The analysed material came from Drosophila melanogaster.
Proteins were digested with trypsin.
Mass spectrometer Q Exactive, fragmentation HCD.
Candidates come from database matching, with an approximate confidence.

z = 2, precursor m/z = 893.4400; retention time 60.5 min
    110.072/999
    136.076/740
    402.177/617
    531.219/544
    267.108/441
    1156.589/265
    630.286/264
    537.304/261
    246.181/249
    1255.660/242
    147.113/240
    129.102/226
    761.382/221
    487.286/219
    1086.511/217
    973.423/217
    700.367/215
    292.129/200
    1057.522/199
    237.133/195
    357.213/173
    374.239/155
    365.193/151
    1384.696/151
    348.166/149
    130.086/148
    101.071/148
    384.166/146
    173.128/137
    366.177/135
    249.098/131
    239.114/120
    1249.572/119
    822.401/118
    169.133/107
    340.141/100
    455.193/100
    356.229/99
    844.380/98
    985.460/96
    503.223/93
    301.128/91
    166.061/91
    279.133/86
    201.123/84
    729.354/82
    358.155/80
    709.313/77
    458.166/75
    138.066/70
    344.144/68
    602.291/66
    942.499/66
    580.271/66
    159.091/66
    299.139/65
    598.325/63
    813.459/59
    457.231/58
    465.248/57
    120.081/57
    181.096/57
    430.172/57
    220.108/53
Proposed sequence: TYHEVVDEIYYQVK
Conf.: confident, 99%
Runners-up: none
Modified residues: none
Elemental formula: C83H120N18O26
Theoretical neutral mass: 1784.8621 Da
Bond coverage: 12 of 13
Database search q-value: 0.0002
Precursor neutral mass: 1784.865 Da
Peak annotations:
y1	147.113
y2	246.181
y3	374.239
y4	537.304
y5	700.367
y6	813.459
y7	942.499
y8	1057.522
y9	1156.589
y10	1255.660
y11	1384.696
y12++	761.382
b3	402.177
b4	531.219
b5	630.286
b6	729.354
b7	844.380
b8	973.423
b9	1086.511
b10	1249.572
y1-H2O	129.102
y1-NH3	130.086
y3-H2O	356.229
y3-NH3	357.213
b3-H2O	384.166
a4	503.223
a5	602.291
internal HE-CO	239.114
internal HE-H2O	249.098
internal HE	267.108
internal YQ	292.129
internal YH	301.128
internal VDE	344.144
internal HEV-H2O	348.166
internal HEV	366.177
internal YHE	430.172
internal YYQ	455.193
internal VDEI	457.231
internal HEVV	465.248
imm. Q	101.071
imm. H	110.072
imm. Y	136.076